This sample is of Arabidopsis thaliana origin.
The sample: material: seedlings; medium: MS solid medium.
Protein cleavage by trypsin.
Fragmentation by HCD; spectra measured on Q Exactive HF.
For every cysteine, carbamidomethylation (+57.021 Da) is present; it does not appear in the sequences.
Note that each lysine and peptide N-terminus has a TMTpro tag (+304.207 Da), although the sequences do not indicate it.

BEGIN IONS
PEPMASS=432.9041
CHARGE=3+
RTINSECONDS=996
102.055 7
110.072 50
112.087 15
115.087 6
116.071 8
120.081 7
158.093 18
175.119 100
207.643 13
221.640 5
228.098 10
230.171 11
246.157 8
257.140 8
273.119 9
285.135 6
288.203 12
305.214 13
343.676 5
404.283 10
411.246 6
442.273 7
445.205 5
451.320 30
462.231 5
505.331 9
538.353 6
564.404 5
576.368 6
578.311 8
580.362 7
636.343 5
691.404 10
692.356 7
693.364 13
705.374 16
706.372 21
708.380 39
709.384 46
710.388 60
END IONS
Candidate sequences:
* HEDSLVHR [probable]
Share of listed intensity explained: 42%
Neutral mass: 1295.690 Da
Ions assigned: imm. E 102.055, imm. H 110.072, imm. R-NH3 112.087, y1-NH3 158.093, y1 175.119, b1++ 221.640, intact tag 305.214, b3++ 343.676, y3 411.246, b1 442.273, y6-H2O 708.380